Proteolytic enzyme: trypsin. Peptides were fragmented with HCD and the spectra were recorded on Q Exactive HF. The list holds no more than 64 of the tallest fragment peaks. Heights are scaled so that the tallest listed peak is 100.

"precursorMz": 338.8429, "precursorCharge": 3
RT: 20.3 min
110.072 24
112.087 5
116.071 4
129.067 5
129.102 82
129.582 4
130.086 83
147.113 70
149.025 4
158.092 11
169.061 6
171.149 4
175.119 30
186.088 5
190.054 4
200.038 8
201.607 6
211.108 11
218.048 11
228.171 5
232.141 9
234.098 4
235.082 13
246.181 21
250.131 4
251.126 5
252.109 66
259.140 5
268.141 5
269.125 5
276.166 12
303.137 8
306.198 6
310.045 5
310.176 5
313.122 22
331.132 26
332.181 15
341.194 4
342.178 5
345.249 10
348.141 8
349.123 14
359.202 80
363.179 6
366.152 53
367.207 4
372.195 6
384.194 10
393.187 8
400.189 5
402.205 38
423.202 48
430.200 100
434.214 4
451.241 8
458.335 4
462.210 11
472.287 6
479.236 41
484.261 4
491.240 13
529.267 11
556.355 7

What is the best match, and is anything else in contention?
{"NHNLIM(ox)TR": "99%"}

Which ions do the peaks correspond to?
175.119 → y1
276.166 → y2
423.202 → y3
252.109 → b2
366.152 → b3
479.236 → b4
158.092 → y1-NH3
259.140 → y2-NH3
129.582 → y2-H2O^2
359.202 → y3-CH4SO
472.287 → y4-CH4SO
234.098 → b2-H2O
235.082 → b2-NH3
348.141 → b3-H2O
349.123 → b3-NH3
462.210 → b4-NH3
451.241 → a4
110.072 → imm. H
112.087 → imm. R-NH3